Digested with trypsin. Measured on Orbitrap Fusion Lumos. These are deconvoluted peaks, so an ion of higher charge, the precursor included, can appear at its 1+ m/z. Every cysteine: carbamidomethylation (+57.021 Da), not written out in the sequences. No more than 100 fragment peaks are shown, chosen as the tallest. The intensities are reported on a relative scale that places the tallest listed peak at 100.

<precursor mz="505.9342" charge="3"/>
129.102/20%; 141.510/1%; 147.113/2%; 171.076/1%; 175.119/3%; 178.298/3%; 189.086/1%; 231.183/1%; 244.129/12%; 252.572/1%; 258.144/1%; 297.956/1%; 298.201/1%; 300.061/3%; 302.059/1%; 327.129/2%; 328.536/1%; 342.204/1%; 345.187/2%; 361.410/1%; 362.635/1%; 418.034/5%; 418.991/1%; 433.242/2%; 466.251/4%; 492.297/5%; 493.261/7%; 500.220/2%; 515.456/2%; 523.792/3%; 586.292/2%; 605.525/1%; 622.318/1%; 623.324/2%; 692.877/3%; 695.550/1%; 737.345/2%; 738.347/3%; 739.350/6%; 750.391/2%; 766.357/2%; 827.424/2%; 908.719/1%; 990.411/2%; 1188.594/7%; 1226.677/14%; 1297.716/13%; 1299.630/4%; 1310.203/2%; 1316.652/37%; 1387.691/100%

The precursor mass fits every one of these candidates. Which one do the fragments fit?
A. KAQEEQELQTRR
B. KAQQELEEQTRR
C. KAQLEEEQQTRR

The peptide is KAQQELEEQTRR (B). Ion matches (b and y): 5 for A, 7 for B and 4 for C.

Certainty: confident
Annotation: 175.119 is y1, 345.187 is y5^2, 466.251 is y7^2, 586.292 is y9-NH3^2, 827.424 is b7, 1188.594 is y9, 1299.630 is y10-NH3, 1316.652 is y10, 1387.691 is y11